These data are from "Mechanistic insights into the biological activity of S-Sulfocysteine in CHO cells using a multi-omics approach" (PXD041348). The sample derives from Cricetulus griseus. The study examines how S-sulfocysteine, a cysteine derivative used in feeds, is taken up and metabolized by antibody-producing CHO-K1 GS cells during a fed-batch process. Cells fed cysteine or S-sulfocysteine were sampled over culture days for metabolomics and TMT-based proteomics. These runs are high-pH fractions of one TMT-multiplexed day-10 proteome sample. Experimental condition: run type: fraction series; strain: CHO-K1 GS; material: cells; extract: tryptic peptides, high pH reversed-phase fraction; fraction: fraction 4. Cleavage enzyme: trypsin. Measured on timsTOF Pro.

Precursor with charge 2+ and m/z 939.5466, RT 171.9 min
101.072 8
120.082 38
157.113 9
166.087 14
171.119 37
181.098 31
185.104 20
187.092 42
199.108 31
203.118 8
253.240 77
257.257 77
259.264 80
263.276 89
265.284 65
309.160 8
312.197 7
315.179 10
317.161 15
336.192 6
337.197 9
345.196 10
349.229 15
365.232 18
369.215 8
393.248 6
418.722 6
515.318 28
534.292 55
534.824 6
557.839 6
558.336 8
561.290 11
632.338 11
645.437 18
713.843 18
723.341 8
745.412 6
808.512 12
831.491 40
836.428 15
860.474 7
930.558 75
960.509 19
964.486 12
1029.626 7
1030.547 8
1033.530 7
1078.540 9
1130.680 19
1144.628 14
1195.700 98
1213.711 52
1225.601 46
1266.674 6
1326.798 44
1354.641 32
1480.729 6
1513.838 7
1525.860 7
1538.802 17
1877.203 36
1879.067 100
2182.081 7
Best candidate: [+304.2071]-LQVGEVVTTIPTIGF - confident
Modified residues: a TMTpro tag on the N-terminus | Formula: C81[13C]7H145N17[15N]2O25 | Calculated mass: 1877.0835 Da | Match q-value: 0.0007 | Taxon: Cricetulus griseus | Measured neutral mass: 1877.079 Da | Order not shown by the fragments: L1-E5, T9-I10, P11-T12, I13-G14
Ions assigned:
b6 930.558
y5 534.292
b9-H2O 1213.711
b10-H2O 1326.798
b5 831.491
immonium F 120.082
b8 1130.680
y1 166.087
immonium Q 101.072
PTIG internal 369.215
b7 1029.626
y3 336.192